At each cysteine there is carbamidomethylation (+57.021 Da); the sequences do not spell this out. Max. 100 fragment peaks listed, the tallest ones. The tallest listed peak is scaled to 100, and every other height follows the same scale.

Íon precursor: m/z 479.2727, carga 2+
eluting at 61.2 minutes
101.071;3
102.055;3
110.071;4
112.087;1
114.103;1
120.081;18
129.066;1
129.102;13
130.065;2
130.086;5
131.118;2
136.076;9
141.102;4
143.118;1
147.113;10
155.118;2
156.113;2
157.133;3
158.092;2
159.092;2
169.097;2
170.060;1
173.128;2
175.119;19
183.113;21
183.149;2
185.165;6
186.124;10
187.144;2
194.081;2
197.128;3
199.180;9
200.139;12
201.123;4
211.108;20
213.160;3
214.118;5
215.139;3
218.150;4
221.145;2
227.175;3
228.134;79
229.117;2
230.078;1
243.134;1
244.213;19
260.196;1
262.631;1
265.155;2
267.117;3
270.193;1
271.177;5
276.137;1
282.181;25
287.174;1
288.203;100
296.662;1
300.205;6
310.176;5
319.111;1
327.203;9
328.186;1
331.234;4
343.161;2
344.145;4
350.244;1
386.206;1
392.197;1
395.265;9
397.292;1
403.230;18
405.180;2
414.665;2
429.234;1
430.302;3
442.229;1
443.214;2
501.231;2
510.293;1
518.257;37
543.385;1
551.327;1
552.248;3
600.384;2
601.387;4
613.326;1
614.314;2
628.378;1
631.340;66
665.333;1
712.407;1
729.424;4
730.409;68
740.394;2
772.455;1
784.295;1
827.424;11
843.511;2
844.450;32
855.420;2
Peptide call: LNVLDDIR
Match confidence: high, 99%
Modifications: none; Formula: C41H72N12O14; Intensity explained: 67%; Observed mass: 956.531 Da
Peaks accounted for:
ion	m/z
y2	288.203
b2	228.134
y6	730.409
y5	631.340
y4	518.257
y7	844.450
b2-NH3	211.108
y1	175.119
y3	403.230
a2	200.139
y7-NH3	827.424
NV-CO internal	186.124
b3	327.203
VL-CO internal	185.165
NV internal	214.118
b3-NH3	310.176
y2-NH3	271.177
LDD internal	344.145
LD-CO internal	201.123
VL internal	213.160
y1-NH3	158.092
y4-NH3	501.231
LD internal	229.117
VLDD internal	443.214
y5-NH3	614.314
y2-H2O	270.193
y5-H2O	613.326
NVLD internal	442.229
VLD internal	328.186
y3-NH3	386.206
R-NH3 immonium	112.087

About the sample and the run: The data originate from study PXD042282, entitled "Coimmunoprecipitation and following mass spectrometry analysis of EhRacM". Species: Entamoeba histolytica HM-1:IMSS. Recorded for this sample: strain: HM-1:IMSS; material: trophozoites; genotype: empty vector (pEhEx-HA mock); treatment: DSP crosslinking; medium: BIS medium; extract: anti-HA co-immunoprecipitation eluate. The protein sample was treated with trypsin for digestion. Measured on Orbitrap Fusion Lumos.